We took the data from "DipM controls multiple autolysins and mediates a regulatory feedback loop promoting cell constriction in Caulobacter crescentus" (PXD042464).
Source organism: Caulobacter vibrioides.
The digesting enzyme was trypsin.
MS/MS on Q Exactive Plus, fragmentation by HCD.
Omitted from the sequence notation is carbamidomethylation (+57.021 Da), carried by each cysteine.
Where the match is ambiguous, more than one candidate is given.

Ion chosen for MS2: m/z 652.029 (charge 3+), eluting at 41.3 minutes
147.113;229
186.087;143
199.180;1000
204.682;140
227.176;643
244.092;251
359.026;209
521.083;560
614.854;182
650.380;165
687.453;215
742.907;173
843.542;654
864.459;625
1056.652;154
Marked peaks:
y1: 147.113
y6: 687.453
y8: 843.542
y10: 1056.652
y12++: 614.854
y13++: 650.380
y15++: 742.907
y17++: 864.459
b2: 227.176
a2: 199.180
internal-QG: 186.087
internal-DQ: 244.092
Leading candidate: LLDQGQAGDNVGVLLRGTK
Conf.: probable
PTMs: none
Backbone bonds with an ion: 8 of 18
Protein match: Elongation factor Tu (tufA, Q99QM0)
Residues: 267-285
Precursor neutral mass: 1953.065 Da
Order taken from the database: D3-Q4, G5-Q6, G8-D9, N10-V11, G12-V13, L14-T18